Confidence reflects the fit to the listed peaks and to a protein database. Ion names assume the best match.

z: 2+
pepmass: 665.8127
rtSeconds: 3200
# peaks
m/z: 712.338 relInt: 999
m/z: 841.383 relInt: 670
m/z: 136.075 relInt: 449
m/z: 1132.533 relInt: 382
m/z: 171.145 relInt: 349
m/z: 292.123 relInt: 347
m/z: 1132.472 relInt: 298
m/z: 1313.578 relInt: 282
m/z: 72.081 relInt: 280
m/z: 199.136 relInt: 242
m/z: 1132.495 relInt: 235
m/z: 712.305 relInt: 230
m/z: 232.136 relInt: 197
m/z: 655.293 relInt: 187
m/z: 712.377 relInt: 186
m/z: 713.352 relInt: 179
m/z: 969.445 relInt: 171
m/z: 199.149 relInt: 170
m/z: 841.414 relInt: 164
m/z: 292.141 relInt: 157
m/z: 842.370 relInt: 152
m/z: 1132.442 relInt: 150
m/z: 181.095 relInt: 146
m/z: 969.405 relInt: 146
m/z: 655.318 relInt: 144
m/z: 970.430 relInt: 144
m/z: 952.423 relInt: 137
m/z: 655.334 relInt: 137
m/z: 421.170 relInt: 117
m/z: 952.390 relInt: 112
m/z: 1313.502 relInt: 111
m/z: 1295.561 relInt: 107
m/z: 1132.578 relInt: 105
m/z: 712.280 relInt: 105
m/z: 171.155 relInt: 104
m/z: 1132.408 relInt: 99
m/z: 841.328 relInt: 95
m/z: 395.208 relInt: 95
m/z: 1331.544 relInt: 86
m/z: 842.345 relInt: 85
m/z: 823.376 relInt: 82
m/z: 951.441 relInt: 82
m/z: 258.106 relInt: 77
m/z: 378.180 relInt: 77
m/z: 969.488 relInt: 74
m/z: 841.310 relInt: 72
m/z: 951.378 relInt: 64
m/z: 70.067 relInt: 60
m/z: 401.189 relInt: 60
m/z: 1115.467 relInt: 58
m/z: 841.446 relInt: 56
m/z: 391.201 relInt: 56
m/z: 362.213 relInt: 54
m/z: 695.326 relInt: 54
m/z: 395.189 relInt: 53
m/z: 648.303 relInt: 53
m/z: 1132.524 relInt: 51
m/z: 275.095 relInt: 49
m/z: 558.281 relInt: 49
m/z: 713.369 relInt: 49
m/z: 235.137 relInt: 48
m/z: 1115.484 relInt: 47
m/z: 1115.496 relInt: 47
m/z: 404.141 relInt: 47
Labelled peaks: 712.338: y6 | 841.383: y7 | 136.075: immonium Y | 171.145: a2 | 72.081: immonium V | 1132.495: y9 | 232.136: y2 | 713.352: y6 iso1 | 969.445: y8 | 199.149: b2 | 655.318: y5 | 952.423: y8-NH3 | 421.170: int(YQE) | 395.208: y3 | 823.376: y7-H2O | 951.441: y8-H2O | 258.106: int(QE) | 378.180: y3-NH3 | 70.067: immonium P | 391.201: int(VYQ) | 362.213: b3 | 695.326: y6-NH3 | 558.281: y4 | 1115.484: y9-NH3
Peptide: VVYQEGPYYGR
Confidence: secure
Runners-up: none
Modifications: none; Elemental formula: C62H87N15O18; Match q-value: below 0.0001; Protein: Inosine/uridine-preferring nucleoside hydrolase (Lreu_1658, A5VM23); Position in protein: 269-279; Neutral mass: 1329.611 Da

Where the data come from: The study characterizes membrane vesicles shed by Lactobacillus species and compares the protein content of purified vesicles with that of the producing cell pellets. Vesicles and pellets were harvested at 60 h from anaerobic MRS cultures in biological triplicate and analysed by shotgun proteomics. Sample conditions: organism: Lactobacillus reuteri; strain: ATCC 23272; material: cell pellet; time: 60 h growth; medium: MRS broth, anaerobic. Proteins were subjected to digestion with trypsin. Acquired on TripleTOF 5600.